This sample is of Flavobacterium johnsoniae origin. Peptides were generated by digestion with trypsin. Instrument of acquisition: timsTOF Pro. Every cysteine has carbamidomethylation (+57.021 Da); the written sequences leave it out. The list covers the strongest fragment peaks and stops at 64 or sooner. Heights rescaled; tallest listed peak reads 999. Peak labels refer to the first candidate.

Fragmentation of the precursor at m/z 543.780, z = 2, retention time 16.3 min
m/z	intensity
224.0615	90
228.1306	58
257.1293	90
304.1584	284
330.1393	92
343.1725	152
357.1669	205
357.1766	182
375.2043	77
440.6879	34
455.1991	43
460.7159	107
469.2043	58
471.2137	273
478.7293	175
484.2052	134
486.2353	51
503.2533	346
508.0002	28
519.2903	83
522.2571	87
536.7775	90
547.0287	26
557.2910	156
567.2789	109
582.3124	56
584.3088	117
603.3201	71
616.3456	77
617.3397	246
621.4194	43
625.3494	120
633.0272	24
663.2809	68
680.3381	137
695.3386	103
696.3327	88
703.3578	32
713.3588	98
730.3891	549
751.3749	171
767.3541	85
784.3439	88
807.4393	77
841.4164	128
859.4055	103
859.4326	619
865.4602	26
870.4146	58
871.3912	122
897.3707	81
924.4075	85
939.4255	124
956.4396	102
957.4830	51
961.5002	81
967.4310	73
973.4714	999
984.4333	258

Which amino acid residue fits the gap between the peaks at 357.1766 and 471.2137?
The separation is 114.0371, consistent with asparagine (N) at residue mass 114.0429.

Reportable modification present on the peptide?
Modifications to report: none.

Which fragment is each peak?
y2 +ER: 304.1584
y3 +A: 375.2043
y4 +Q: 503.2533
y5 +L: 616.3456
y6 +N: 730.3891
y7 +E: 859.4326
y8 +N: 973.4714
b2 +IN: 228.1306
b3 +E: 357.1766
b4 +N: 471.2137
b5 +L: 584.3088
y4-NH3: 486.2353
y6-NH3: 713.3588
y7-H2O: 841.4164
y8-NH3: 956.4396
y8-NH3(2+): 478.7293
b5-NH3: 567.2789
b6-NH3: 695.3386

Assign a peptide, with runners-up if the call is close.
INENLQAER - firm

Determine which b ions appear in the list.
b2, b3, b4 and b5.